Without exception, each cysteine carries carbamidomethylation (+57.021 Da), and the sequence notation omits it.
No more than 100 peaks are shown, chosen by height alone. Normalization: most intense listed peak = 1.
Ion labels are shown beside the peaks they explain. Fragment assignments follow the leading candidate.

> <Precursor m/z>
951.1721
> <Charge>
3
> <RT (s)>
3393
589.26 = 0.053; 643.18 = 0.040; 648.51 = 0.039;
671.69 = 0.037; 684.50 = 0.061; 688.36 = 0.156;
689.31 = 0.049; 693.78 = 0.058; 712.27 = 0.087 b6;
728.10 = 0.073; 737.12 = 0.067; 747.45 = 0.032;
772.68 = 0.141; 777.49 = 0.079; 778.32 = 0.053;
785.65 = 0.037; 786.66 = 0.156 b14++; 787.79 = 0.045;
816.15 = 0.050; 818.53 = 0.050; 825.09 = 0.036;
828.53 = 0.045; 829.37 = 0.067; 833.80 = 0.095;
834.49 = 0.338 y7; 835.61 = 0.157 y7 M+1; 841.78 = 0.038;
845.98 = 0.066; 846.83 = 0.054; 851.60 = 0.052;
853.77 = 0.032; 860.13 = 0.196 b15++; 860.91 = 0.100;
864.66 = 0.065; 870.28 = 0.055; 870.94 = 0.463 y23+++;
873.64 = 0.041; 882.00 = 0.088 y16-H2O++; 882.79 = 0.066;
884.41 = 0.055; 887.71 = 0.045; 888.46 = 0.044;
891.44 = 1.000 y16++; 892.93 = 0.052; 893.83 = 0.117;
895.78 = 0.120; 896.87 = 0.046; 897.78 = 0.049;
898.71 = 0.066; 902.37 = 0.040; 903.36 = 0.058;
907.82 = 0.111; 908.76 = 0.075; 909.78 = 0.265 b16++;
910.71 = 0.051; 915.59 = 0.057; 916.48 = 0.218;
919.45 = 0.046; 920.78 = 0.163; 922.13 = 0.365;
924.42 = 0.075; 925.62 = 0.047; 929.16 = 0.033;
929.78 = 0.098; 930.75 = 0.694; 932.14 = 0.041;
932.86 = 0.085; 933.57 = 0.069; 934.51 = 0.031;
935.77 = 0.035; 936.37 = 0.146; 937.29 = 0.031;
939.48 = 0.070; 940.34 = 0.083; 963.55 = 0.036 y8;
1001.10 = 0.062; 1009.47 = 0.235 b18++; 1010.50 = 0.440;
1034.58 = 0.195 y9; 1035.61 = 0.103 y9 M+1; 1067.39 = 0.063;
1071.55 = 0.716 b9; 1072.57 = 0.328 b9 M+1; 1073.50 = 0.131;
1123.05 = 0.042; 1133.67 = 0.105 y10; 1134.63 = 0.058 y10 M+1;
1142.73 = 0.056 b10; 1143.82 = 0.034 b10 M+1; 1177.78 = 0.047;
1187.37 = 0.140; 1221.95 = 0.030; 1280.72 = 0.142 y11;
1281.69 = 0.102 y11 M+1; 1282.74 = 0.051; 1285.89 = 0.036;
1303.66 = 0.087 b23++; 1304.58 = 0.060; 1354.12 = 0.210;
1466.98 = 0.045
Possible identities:
#1 IEAQNRPFDAK[Methyl]TSVFVAEPKESFVK	highly likely, 85%
Mods: methylation on K11 | Calculated monoisotopic mass: 2850.4916 Da | Matched intensity: 43% | Source protein: Myosin-2 (Myh2, G3UW82) | Protein positions: 25-49 | Observed mass: 2850.494 Da | Stretches of unproven order: I1-E2, A3-R6, P7-D9, K11-V14, P19-F23, V24-K25

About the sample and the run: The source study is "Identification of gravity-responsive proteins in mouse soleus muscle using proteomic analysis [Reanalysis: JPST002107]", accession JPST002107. Sample from Mus musculus. Experimental condition: strain: C57BL/6J; material: soleus muscle; treatment: hindlimb unloading. Proteins were proteolysed with trypsin. Acquisition was done on LTQ Orbitrap Elite. Fragments were measured at unit resolution, so match them within 0.5 m/z.